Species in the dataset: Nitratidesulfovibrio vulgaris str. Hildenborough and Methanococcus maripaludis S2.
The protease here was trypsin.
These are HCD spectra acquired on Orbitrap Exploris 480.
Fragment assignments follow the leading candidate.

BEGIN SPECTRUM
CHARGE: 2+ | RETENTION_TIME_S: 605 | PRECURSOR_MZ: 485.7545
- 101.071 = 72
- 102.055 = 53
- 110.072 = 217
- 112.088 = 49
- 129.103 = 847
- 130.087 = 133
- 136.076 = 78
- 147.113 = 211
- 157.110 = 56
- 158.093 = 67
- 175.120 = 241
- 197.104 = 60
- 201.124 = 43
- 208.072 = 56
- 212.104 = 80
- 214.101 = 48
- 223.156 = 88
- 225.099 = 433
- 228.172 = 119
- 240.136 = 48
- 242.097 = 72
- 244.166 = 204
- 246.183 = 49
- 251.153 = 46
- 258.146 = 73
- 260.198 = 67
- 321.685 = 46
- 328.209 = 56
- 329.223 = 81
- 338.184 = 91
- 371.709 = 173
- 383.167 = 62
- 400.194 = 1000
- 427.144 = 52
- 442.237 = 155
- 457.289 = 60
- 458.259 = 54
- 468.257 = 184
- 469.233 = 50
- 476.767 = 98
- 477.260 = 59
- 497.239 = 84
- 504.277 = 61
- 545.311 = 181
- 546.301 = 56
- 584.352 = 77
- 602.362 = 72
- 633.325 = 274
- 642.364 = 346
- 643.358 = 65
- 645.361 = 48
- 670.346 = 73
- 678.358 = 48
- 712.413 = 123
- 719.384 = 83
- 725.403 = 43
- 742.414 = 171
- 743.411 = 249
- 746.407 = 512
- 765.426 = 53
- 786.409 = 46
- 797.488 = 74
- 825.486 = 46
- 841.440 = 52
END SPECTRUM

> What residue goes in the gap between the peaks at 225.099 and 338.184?
The observed gap, 113.085, agrees with the residue mass of leucine or isoleucine (L/I), 113.084.

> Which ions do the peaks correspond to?
y1 175.120, y4 504.277, y5 633.325, y6 746.407, y7(2+) 442.237, b2 225.099, b3 338.184, y1-18 157.110, y1-17 158.093, a2 197.104, imm E 102.055, imm H 110.072, imm R-17 112.088

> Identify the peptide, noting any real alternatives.
SHIEELSR, very strong, 99%

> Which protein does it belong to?
Transporter, CorA family (DVU_2435, Q729B6, Nitratidesulfovibrio vulgaris), residues 181 to 188.

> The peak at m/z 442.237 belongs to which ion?
The signal at m/z 442.237 is annotated y7(2+): the last 7 residues (HIEELSR), charge 2+.